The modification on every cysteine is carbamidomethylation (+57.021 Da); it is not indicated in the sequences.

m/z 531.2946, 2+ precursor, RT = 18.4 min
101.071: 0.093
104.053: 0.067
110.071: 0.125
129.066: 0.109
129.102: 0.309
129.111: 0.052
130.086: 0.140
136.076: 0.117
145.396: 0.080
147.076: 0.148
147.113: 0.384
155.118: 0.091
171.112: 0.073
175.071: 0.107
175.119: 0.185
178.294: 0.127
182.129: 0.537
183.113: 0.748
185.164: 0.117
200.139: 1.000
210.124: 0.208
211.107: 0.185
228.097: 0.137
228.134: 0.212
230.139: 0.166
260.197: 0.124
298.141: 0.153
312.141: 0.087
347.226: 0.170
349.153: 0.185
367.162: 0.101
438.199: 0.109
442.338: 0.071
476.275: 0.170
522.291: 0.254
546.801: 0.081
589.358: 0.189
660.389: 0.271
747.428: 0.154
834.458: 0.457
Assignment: QVSSALESLK (0.99)
Elemental formula: C45H80N12O17 | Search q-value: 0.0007
Annotated peaks:
a2	200.139
y8	834.458
y1	147.113
y1-H2O	129.102
y6	660.389
parent-H2O++	522.291
b2	228.134
b2-H2O	210.124
y5	589.358
b2-NH3	211.107
y3	347.226
y4	476.275
y7	747.428
b3-NH3	298.141
internal SS-CO	147.076
y1-NH3	130.086
y2	260.197
internal SS	175.071
a1	101.071

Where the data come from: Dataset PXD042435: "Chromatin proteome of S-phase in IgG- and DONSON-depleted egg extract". Source species: Xenopus laevis. Sample details: material: egg extract replicating chromatin; fraction: band 09. Proteolysis: trypsin. Note that the instrument was Orbitrap Fusion Lumos.